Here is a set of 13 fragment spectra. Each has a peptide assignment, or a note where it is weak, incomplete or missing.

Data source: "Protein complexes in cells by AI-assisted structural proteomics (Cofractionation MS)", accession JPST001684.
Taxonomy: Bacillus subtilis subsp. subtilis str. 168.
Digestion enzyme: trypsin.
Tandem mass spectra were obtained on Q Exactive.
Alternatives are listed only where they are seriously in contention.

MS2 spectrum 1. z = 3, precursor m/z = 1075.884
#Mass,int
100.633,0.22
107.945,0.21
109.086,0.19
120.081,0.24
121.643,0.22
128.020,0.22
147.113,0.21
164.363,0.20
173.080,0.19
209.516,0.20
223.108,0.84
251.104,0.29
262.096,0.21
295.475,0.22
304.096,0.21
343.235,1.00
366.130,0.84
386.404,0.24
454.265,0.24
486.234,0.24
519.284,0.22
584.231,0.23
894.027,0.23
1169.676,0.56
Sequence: SYDFAQSVATDEVLKSDTVGAITEILEPVK
Match confidence: 60%
Observed mass: 3224.630 Da
Annotated peaks: Imm-F at 120.081, y1 at 147.113, a2 at 223.108, b2 at 251.104, y3 at 343.235, b3 at 366.130, y4-H2O at 454.265, b5 at 584.231, y11 at 1169.676

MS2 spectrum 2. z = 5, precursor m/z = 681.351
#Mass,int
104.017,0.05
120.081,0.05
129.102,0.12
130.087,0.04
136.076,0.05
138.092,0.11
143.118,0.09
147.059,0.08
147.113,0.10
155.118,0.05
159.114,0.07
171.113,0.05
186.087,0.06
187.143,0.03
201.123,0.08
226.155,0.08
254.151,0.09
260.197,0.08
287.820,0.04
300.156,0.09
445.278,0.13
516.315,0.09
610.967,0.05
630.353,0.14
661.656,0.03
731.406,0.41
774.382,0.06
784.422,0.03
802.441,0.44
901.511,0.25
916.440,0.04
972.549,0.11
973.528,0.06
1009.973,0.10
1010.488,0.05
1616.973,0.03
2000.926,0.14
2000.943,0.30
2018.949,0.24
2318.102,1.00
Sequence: RAGYTAVISHRSGETEDSTIADIAVATNAGQIK
Match confidence: 90%
Molecular formula: C143H236N44O52; Cleavages seen: 12 of 32; From protein: Enolase (eno, P37869); Protein's organism: Bacillus subtilis; Observed mass: 3401.719 Da
Annotated peaks: y1-H2O at 129.102, y1-NH3 at 130.087, Imm-Y at 136.076, AV-CO internal at 143.118, y1 at 147.113, AV internal at 171.113, NA internal at 186.087, IS internal at 201.123, y2 at 260.197, IAD internal at 300.156, y4 at 445.278, y5 at 516.315, b17(3+) at 610.967, y6 at 630.353, y7 at 731.406, y8 at 802.441, y9 at 901.511, y10 at 972.549, b19(2+) at 1009.973, b19-H2O at 2000.943, b19 at 2018.949, b22 at 2318.102

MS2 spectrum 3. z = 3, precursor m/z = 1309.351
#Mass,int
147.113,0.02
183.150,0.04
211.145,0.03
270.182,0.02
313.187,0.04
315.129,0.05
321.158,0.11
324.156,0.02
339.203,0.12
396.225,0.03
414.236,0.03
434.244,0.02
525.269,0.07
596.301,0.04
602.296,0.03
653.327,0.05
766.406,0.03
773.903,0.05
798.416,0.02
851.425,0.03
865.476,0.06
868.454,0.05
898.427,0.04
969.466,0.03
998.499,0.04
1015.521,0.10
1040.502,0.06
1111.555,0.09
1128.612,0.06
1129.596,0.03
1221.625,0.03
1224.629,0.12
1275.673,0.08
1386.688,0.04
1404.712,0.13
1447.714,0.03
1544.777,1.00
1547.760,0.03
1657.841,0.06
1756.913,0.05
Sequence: QAITPNTAAFLFEPIQGEAGIVIPPEGFLQEAAAIC[+71.0371]K
Match confidence: 90%
From protein: Ornithine aminotransferase (rocD, P38021); Protein's organism: Bacillus subtilis; Observed mass: 3925.031 Da
Annotated peaks: y1 at 147.113, PI-CO internal at 183.150, PI internal at 211.145, GIV internal at 270.182, b3 at 313.187, QGE internal at 315.129, y2 at 321.158, PPE internal at 324.156, PIQ internal at 339.203, b4-H2O at 396.225, b4 at 414.236, y3 at 434.244, PIQGE internal at 525.269, PIQGEA internal at 596.301, PNTAAF internal at 602.296, b9-NH3 at 851.425, b9 at 868.454, b10-NH3 at 998.499, b10 at 1015.521, b11 at 1128.612, y11 at 1221.625, b12 at 1275.673, b13-H2O at 1386.688, b13 at 1404.712, y13 at 1447.714, y14 at 1544.777, y15 at 1657.841, y16 at 1756.913

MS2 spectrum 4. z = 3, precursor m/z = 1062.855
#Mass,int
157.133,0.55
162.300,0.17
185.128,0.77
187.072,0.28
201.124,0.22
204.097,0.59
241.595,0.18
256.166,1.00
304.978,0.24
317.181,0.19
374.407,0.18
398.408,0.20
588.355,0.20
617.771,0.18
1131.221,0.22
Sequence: LAALGADIERVNDESASEQENKEVVSDLNA
Match confidence: 60%
Observed mass: 3185.543 Da
Annotated peaks: a2 at 157.133, b2 at 185.128, y2-NH3 at 187.072, y2 at 204.097, b3 at 256.166, y3 at 317.181

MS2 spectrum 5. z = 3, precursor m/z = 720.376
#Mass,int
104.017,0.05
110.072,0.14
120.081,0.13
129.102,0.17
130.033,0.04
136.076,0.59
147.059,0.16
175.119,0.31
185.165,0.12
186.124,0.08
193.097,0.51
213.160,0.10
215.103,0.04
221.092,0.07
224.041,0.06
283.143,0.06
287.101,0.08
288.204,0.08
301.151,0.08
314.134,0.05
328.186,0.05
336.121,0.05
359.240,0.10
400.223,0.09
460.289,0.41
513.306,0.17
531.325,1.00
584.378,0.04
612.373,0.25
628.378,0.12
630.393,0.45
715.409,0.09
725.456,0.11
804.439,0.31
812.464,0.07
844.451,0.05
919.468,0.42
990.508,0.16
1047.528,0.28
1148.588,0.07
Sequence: GKDVIVIGGGDTGADC[+71.0371]VATALR
Match confidence: 90%
From protein: Glutamate synthase [NADPH] small chain (gltB, O34399); Protein's organism: Bacillus subtilis; Observed mass: 2158.106 Da
Annotated peaks: y1 at 175.119, VI-CO internal at 185.165, b2 at 186.124, VI internal at 213.160, DV internal at 215.103, b3-H2O at 283.143, GGGD internal at 287.101, y2 at 288.204, b3 at 301.151, DVI internal at 328.186, y3 at 359.240, b4 at 400.223, y4 at 460.289, b5 at 513.306, y5 at 531.325, a6 at 584.378, b6 at 612.373, y6 at 630.393, b7 at 725.456, y7 at 804.439, y8 at 919.468, y9 at 990.508, y10 at 1047.528

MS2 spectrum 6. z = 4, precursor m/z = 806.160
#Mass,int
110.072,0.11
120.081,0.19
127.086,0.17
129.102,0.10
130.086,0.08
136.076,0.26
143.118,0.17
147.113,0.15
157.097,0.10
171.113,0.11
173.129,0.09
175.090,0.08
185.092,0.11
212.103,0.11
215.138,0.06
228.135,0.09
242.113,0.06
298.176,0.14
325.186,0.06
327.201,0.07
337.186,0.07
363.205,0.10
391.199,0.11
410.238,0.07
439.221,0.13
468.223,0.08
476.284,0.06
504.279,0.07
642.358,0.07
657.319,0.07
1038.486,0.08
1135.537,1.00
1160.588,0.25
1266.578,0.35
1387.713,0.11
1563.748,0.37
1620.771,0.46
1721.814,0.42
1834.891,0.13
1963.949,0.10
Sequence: GIGYLGVGISGGEVGALTGPSIMPGGDRDVYEK
Match confidence: 90%
Molecular formula: C141H225N37O47S; Cleavages seen: 14 of 32; From protein: 6-phosphogluconate dehydrogenase, NAD(+)-dependent, decarboxylating (gntZ, P12013); Protein's organism: Bacillus subtilis; Observed mass: 3220.611 Da
Annotated peaks: y1-H2O at 129.102, y1-NH3 at 130.086, Imm-Y at 136.076, a2 at 143.118, y1 at 147.113, GV internal at 157.097, b2 at 171.113, PS internal at 185.092, PGG internal at 212.103, LT internal at 215.138, b3 at 228.135, GPS internal at 242.113, PSI internal at 298.176, LGVG internal at 327.201, a4 at 363.205, b4 at 391.199, y3 at 439.221, a5 at 476.284, b5 at 504.279, b7-H2O at 642.358, y9 at 1038.486, y10 at 1135.537, b13 at 1160.588, y11 at 1266.578, b16 at 1387.713, y14 at 1563.748, y15 at 1620.771, y16 at 1721.814, y17 at 1834.891

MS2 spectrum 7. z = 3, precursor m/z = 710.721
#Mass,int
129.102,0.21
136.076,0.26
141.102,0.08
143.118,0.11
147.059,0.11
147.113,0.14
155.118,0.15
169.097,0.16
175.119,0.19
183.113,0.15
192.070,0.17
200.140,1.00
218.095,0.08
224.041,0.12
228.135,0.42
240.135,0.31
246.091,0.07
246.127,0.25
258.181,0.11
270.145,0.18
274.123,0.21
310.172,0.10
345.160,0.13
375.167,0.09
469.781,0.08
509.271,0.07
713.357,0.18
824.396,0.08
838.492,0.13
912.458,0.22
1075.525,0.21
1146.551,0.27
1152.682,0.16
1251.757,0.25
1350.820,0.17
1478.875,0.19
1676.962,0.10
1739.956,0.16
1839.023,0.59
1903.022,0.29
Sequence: NIYNM(+15.99)QVVTIPTNRPVVR
Match confidence: 90%
Molecular formula: C93H156N28O27S; Cleavages seen: 8 of 17; From protein: Protein translocase subunit SecA (secA, P28366); Protein's organism: Bacillus subtilis; Observed mass: 2129.141 Da
Annotated peaks: Imm-Y at 136.076, y1 at 175.119, a2 at 200.140, b2 at 228.135, M(+15.99)QV internal at 375.167, y8(2+) at 469.781, y10 at 1152.682, y11 at 1251.757, y12 at 1350.820, y13 at 1478.875, y15 at 1739.956, y16-CH4SO at 1839.023, y16 at 1903.022

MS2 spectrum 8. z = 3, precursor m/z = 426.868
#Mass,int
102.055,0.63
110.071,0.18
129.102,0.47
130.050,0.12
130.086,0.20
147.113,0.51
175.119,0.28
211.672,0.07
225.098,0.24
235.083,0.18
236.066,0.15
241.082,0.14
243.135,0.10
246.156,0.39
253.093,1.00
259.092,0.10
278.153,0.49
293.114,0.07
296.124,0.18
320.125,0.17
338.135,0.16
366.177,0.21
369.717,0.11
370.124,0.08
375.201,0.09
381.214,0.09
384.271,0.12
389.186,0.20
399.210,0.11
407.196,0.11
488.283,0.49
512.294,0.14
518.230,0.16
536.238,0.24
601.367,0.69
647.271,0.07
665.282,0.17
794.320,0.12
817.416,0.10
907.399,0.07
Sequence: NEKLEEEEMK
Match confidence: 99%
Molecular formula: C52H87N13O22S; Cleavages seen: 7 of 9; From protein: Phenylalanine--tRNA ligase alpha subunit (pheS, P17921); Protein's organism: Bacillus subtilis; Observed mass: 1277.582 Da
Annotated peaks: Imm-E at 102.055, y1-H2O at 129.102, y1-NH3 at 130.086, y1 at 147.113, b4(2+) at 243.135, y2 at 278.153, y3-H2O at 389.186, y3 at 407.196, y4-H2O at 518.230, y4 at 536.238, y5-H2O at 647.271, y5 at 665.282, y6 at 794.320, y7 at 907.399

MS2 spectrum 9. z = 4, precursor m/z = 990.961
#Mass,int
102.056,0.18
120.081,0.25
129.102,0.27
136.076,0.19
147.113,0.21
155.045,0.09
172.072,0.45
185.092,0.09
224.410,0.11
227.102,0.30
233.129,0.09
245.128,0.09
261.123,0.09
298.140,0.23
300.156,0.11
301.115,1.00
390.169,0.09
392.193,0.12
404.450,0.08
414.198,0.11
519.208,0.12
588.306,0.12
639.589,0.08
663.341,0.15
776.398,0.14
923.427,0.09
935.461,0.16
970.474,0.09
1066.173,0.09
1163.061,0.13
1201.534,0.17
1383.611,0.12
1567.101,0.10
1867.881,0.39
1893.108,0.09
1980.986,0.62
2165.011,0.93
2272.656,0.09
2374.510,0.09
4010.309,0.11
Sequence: NGEIPFFTGIDSPYEEPEAPELVLDSGQHDREAC[+71.0371]K
Match confidence: 90%
From protein: Probable adenylyl-sulfate kinase (cysC, O34577); Protein's organism: Bacillus subtilis; Observed mass: 3959.815 Da
Annotated peaks: Imm-E at 102.056, Imm-F at 120.081, y1-H2O at 129.102, Imm-Y at 136.076, y1 at 147.113, b2-NH3 at 155.045, b2 at 172.072, SP internal at 185.092, EP internal at 227.102, PF internal at 245.128, y4(2+) at 261.123, PEA internal at 298.140, GEI internal at 300.156, b3 at 301.115, PYE internal at 390.169, y3 at 392.193, b4 at 414.198, PYEE internal at 519.208, y10 at 1201.534, y16 at 1867.881, y19 at 2165.011

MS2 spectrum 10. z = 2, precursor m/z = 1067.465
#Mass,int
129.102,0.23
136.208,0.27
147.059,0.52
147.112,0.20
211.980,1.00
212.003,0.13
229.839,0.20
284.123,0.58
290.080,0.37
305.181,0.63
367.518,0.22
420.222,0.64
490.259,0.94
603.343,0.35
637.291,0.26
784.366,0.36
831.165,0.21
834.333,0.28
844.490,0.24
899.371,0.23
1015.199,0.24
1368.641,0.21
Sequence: GAC[+71.0371]DADYC[+71.0371]DYALQIGQTGK
Match confidence: 90%
From protein: Electron transfer flavoprotein subunit alpha (etfA, P94551); Protein's organism: Bacillus subtilis; Observed mass: 2132.915 Da
Annotated peaks: y1-H2O at 129.102, y1 at 147.112, y3 at 305.181, y5 at 490.259, y6 at 603.343, y8 at 844.490

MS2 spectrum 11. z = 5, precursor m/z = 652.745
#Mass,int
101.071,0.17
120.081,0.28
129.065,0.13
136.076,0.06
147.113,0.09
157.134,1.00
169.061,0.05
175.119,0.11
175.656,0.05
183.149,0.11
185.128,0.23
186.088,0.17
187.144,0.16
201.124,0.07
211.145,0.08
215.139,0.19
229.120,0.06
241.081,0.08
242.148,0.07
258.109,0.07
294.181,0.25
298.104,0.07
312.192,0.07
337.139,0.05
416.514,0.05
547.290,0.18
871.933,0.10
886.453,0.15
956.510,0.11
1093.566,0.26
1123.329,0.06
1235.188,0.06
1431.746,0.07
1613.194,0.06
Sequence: IGRTHLQDATPLTLGQEISGWVHMLDRSK
Match confidence: 60%
Observed mass: 3258.689 Da
Annotated peaks: Imm-Q at 101.071, y1 at 147.113, b10(2+) at 547.290, y15(2+) at 871.933, y7 at 886.453, b10 at 1093.566

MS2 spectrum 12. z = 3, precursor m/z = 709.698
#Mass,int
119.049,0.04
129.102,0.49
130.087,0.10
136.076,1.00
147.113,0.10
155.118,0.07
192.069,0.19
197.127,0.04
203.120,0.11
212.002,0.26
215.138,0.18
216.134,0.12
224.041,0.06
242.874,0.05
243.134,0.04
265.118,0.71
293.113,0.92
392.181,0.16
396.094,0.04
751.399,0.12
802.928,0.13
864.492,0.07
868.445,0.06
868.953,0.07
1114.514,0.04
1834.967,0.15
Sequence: YEVMYIIRPNIDEESKK
Match confidence: 90%
Molecular formula: C95H151N23O30S; Cleavages seen: 4 of 16; From protein: Small ribosomal subunit protein bS6 (rpsF, P21468); Protein's organism: Bacillus subtilis; Observed mass: 2126.072 Da
Annotated peaks: y1-H2O at 129.102, y1-NH3 at 130.087, Imm-Y at 136.076, y1 at 147.113, SK internal at 216.134, a2 at 265.118, b2 at 293.113, b3 at 392.181, y13(2+) at 802.928, y14(2+) at 868.445, y14(2+) isotope at 868.953, y15 at 1834.967

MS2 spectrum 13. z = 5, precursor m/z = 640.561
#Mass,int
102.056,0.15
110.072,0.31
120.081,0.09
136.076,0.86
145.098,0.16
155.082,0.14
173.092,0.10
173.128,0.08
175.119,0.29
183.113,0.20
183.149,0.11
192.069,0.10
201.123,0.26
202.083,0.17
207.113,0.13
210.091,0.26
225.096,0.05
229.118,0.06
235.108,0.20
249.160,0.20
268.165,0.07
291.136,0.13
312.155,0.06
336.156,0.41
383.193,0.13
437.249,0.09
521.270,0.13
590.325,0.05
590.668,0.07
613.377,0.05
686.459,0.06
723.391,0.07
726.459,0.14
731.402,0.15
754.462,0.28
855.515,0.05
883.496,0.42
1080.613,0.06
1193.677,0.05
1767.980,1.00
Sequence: VRLTNGIEVTAYIPGIGHNLQEHSVVLIR
Match confidence: 90%
Molecular formula: C143H236N42O41; Cleavages seen: 7 of 28; From protein: Small ribosomal subunit protein uS12 (rpsL, P21472); Protein's organism: Bacillus subtilis; Observed mass: 3197.769 Da
Annotated peaks: Imm-E at 102.056, Imm-H at 110.072, b2-NH3(2+) at 120.081, Imm-Y at 136.076, y1 at 175.119, IPG internal at 268.165, TAY internal at 336.156, y16(3+) at 590.325, y6 at 686.459, a7 at 726.459, b7 at 754.462, b8 at 883.496, y9 at 1080.613, y10 at 1193.677